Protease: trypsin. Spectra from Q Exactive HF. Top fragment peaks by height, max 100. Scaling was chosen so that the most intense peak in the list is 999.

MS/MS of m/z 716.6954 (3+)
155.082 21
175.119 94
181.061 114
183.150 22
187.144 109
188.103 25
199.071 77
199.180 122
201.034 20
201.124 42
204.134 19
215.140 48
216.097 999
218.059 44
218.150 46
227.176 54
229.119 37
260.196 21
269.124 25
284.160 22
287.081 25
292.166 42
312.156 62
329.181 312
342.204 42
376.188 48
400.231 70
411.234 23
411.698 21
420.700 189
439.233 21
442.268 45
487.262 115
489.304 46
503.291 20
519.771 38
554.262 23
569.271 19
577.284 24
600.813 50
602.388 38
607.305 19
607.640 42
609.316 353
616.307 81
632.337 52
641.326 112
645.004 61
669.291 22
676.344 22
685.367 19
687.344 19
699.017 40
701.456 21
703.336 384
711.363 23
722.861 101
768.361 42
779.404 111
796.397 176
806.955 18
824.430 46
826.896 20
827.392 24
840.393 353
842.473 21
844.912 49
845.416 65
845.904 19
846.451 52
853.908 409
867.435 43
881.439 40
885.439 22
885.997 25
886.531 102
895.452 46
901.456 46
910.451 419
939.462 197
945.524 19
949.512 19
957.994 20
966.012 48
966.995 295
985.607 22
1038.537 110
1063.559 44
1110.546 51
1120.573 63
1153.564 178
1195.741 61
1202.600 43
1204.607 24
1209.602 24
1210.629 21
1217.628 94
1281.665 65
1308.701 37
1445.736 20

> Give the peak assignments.
175.12,y1 +R
400.23,y3 +PQ
487.26,y4 +S
616.31,y5 +E
703.34,y6 +S
840.39,y7 +H
420.70,y7 2+
939.46,y8 +V
1038.54,y9 +V
519.77,y9 2+
1153.56,y10 +D
577.28,y10 2+
1281.67,y11 +K
641.33,y11 2+
722.86,y12 2+ +Y
796.40,y13 2+ +F
853.91,y14 2+ +D
910.45,y15 2+ +I
607.31,y15 3+
967.00,y16 2+ +I
216.10,b2 +SQ
329.18,b3 +I
442.27,b4 +I
867.44,b7 +DFY
1110.55,b9 +KD
1209.60,b10 +V
1445.74,b12 +VH
411.70,y7-H2O 2+
844.91,y14-H2O 2+
901.46,y15-H2O 2+
957.99,y16-H2O 2+
199.07,b2-NH3
312.16,b3-NH3
687.34,b6-NH3
188.10,a2
199.18,internal II-CO
201.12,internal ID-CO
227.18,internal II
229.12,internal ID
292.17,internal YK
342.20,internal IID
376.19,internal IDF
439.23,internal FYK
554.26,internal DFYK
845.42,y14-H2O 2+ isotope

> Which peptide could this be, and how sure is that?
#1 SQIIDFYKDVVHSESPQR (high)